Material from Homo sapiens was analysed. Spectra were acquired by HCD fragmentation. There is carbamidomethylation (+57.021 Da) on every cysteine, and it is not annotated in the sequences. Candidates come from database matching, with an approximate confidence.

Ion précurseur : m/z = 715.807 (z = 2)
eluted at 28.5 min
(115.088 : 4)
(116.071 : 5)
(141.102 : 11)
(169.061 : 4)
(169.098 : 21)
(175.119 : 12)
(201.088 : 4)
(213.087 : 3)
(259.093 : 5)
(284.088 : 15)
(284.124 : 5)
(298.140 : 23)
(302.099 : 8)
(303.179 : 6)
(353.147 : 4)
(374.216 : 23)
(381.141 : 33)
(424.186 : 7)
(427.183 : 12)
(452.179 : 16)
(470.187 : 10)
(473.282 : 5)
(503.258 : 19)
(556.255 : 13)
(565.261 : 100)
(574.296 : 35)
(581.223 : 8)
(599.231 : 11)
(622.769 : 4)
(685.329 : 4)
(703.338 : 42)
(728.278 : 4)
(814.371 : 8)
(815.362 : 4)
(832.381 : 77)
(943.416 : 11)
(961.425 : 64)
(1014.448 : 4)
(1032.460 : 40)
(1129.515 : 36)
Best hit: EGDPAEEEAEAQR
Confidence in the match: secure, 99%
Modifications: none
Theoretical neutral mass: 1429.5957 Da
Protein's organism: Homo sapiens
Annotated peaks: [(141.102, "internal PA-CO"), (169.061, "b2-H2O"), (169.098, "internal PA"), (175.119, "y1"), (201.088, "internal AE"), (213.087, "internal DP"), (259.093, "internal EE"), (284.088, "b3-H2O"), (284.124, "internal DPA"), (298.140, "internal PAE"), (302.099, "b3"), (303.179, "y2"), (374.216, "y3"), (381.141, "b4-H2O"), (427.183, "internal PAEE"), (452.179, "b5-H2O"), (470.187, "b5"), (503.258, "y4"), (556.255, "y10-H2O^2"), (565.261, "y10^2"), (574.296, "y5"), (581.223, "b6-H2O"), (599.231, "b6"), (622.769, "y11^2"), (685.329, "y6-H2O"), (703.338, "y6"), (728.278, "b7"), (814.371, "y7-H2O"), (815.362, "y7-NH3"), (832.381, "y7"), (943.416, "y8-H2O"), (961.425, "y8"), (1014.448, "y9-H2O"), (1032.460, "y9"), (1129.515, "y10")]